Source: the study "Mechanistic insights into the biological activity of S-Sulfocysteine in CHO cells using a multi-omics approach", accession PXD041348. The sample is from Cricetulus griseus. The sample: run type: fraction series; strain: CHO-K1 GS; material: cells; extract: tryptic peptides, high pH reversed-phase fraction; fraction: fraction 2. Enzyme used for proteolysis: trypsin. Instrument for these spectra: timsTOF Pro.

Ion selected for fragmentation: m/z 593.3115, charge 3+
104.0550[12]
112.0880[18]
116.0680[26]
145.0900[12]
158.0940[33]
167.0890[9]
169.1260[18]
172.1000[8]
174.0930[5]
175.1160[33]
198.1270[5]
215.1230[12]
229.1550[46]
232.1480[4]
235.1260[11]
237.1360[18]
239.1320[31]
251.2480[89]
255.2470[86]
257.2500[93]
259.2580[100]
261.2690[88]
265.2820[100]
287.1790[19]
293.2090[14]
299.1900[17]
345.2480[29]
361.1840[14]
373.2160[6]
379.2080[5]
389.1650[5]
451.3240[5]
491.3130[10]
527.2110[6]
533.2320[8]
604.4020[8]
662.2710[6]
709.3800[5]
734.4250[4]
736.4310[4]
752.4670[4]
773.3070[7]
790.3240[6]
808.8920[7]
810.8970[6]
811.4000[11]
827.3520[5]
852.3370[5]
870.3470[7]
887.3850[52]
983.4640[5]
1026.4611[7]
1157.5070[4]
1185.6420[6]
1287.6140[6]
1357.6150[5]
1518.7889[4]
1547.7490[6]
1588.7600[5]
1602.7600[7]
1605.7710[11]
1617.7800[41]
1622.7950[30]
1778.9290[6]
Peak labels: 104.0550 is immonium M, 112.0880 is immonium R-NH3, 158.0940 is y1-NH3, 175.1160 is y1, 361.1840 is y3, 491.3130 is b2, 533.2320 is y5, 604.4020 is b3, 662.2710 is y6, 709.3800 is b10(2+), 773.3070 is y7-NH3, 790.3240 is y7, 870.3470 is y8-NH3, 887.3850 is y8, 1026.4611 is y9-NH3, 1157.5070 is y10-NH3, 1287.6140 is y11, 1357.6150 is y12-NH3
Best hit: [TMTpro]-VSLMRPQEGDEGR
Confidence: 99%
Modifications: a TMTpro tag on the N-terminus
Theoretical neutral mass: 1776.9113 Da
Mass error: +0.8 ppm
Cleavages seen: 8 of 12
Organism: Cricetulus griseus
Observed mass: 1776.913 Da
Order not fixed by the main ion series: V1-S2, M4-R5, G9-D10, E11-G12